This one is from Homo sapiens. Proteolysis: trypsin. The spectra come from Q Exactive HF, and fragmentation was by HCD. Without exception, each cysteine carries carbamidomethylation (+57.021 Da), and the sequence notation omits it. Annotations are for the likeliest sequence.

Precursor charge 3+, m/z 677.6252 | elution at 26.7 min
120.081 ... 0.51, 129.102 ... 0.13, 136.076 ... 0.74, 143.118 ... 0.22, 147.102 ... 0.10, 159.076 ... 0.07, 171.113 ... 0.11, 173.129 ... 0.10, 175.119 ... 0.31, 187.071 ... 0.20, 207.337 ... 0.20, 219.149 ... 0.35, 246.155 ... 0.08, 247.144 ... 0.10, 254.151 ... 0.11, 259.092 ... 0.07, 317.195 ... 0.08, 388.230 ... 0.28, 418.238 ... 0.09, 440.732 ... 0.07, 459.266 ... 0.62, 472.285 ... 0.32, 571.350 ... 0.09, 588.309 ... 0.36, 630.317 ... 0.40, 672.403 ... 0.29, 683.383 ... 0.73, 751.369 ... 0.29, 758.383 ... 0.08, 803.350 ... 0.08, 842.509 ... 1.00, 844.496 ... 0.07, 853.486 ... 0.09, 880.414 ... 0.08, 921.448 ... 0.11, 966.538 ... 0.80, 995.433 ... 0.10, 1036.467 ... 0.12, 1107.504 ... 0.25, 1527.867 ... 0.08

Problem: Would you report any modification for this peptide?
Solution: None.

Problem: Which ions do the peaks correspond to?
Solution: {"136.076": "Imm-Y", "175.119": "y1", "246.155": "y2", "259.092": "b2", "317.195": "y3", "388.230": "y4", "459.266": "y5", "588.309": "y6", "751.369": "y7", "880.414": "y8", "995.433": "y9"}

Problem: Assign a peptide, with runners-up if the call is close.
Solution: EEVGAGYNSEDEYEAAAAR - 0.99

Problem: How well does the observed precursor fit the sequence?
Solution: Theoretical m/z 677.6240; mass error +1.8 ppm.